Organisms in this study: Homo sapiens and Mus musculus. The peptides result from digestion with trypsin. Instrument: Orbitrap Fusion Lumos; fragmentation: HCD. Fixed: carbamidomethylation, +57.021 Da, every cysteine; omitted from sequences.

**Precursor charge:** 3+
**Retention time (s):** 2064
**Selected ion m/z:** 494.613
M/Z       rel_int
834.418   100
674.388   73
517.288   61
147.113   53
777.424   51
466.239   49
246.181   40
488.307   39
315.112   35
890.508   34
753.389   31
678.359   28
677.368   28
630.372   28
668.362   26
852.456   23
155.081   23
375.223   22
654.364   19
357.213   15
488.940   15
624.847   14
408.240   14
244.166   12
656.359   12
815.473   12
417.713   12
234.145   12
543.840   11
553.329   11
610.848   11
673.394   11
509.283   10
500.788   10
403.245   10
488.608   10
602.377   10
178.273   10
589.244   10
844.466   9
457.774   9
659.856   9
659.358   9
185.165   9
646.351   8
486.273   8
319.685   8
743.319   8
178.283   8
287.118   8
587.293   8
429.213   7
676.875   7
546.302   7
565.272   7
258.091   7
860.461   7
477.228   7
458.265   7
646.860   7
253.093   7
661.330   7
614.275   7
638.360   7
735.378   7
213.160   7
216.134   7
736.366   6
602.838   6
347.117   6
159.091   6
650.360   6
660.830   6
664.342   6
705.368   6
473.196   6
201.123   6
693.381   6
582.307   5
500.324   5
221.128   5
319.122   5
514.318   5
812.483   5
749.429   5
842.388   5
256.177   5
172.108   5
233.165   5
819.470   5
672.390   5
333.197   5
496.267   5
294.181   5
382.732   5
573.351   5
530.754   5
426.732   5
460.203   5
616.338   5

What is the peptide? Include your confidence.
RVFNIVDRFTSK - 99%

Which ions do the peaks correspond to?
147.113 y1, 216.134 y2-18, 234.145 y2, 256.177 b2, 319.685 y5^2, 403.245 b3, 426.732 y7^2, 488.608 precursor-18^3, 488.940 precursor-17^3, 500.788 b8^2, 517.288 b4, 602.377 a5, 616.338 b10-17^2, 624.847 b10^2, 630.372 b5, 638.360 y5, 654.364 y11-18^2, 659.358 b11-18^2, 659.856 b11-18^2+i, 668.362 b11^2, 735.378 y6-18, 736.366 y6-17, 753.389 y6, 844.466 b7, 852.456 y7